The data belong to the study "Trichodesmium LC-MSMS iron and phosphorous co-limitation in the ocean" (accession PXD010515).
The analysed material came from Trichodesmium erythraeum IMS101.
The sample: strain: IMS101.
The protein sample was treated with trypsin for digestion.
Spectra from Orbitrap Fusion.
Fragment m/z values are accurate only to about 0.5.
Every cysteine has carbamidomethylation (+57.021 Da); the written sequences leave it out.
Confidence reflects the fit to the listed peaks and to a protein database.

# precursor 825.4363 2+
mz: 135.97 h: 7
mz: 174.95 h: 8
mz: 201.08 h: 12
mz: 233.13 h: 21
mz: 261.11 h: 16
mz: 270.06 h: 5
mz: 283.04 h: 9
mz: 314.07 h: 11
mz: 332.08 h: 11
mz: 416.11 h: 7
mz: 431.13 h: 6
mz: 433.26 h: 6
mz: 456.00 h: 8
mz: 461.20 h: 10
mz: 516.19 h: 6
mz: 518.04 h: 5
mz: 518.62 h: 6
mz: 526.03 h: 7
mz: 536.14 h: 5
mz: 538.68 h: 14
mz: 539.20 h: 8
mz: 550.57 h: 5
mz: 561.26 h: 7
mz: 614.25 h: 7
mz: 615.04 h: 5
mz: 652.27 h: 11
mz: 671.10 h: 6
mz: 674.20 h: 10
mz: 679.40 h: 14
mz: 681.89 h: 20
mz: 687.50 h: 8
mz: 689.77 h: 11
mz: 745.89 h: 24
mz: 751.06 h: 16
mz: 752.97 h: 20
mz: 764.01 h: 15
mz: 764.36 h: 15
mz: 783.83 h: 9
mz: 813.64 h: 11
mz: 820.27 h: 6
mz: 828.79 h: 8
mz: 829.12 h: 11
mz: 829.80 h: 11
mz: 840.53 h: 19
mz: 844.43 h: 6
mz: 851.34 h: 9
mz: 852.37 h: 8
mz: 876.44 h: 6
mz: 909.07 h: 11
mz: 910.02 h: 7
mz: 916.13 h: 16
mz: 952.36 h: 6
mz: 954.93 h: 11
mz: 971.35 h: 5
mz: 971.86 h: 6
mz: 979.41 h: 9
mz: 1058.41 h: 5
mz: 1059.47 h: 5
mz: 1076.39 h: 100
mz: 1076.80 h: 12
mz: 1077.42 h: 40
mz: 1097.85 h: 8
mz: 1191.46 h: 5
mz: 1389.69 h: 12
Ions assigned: 174.95 -> y1 +R; 416.11 -> y3 +QL; 851.34 -> y7; 979.41 -> y8 +Q; 1076.39 -> y9 +P; 538.68 -> y9++; 1389.69 -> y12 +AEL; 261.11 -> b2 +FI; 332.08 -> b3 +A; 461.20 -> b4 +E; 270.06 -> y2-H2O; 614.25 -> y5-NH3; 1058.41 -> y9-H2O; 1059.47 -> y9-NH3; 314.07 -> b3-H2O; 233.13 -> a2; 433.26 -> a4; 135.97 -> immonium Y
Peptide: FIAELPQGYNTQLR
Confidence in the match: very strong
Formula: C75H116N20O22 | Monoisotopic mass: 1648.8573 Da | Error: +0.4 ppm | Matched intensity: 36% | Taxon: Trichodesmium erythraeum | Neutral mass: 1648.858 Da